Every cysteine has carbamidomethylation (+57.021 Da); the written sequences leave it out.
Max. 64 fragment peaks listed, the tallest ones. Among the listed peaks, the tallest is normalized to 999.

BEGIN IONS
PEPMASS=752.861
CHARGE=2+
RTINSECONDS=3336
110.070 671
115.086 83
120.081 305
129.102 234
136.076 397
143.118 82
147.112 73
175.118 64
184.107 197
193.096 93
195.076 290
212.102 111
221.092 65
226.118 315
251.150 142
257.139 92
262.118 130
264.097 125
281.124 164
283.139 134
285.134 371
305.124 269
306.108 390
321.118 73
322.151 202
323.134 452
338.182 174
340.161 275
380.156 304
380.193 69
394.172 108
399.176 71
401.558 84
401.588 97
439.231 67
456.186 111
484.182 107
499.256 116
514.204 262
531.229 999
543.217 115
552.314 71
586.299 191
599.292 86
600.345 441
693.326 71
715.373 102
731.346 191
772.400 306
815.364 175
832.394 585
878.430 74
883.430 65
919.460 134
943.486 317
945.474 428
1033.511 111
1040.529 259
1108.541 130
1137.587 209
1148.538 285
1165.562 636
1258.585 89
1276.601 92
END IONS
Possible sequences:
* NPQGYLTSIHFNN (confidence 0.99)
Matched intensity: 66%; Protein match: UDP-glucose 4-epimerase (G4VEM1); Position in protein: 338-350; Protein's organism: Schistosoma mansoni; Measured neutral mass: 1503.707 Da
Interpreted peaks: 110.070 is H immonium | 120.081 is F immonium | 136.076 is Y immonium | 184.107 is a2 | 193.096 is internal GY-28 | 195.076 is b2-17 | 212.102 is b2 | 221.092 is internal GY | 226.118 is internal PQ | 251.150 is internal IH | 257.139 is internal HF-28 | 262.118 is internal FN | 283.139 is internal PQG | 285.134 is internal HF | 322.151 is b3-18 | 323.134 is b3-17 | 338.182 is internal SIH | 340.161 is b3 | 380.156 is b4-17 | 394.172 is y3 | 399.176 is internal HFN | 439.231 is internal TSIH | 514.204 is y4-17 | 531.229 is y4 | 543.217 is b5-17 | 731.346 is y6 | 815.364 is y7-17 | 832.394 is y7 | 945.474 is y8 | 1108.541 is y9 | 1148.538 is y10-17 | 1165.562 is y10 | 1276.601 is y11-17

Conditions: This one is from Schistosoma mansoni. Proteins were proteolysed with trypsin. Instrument used: Q Exactive HF.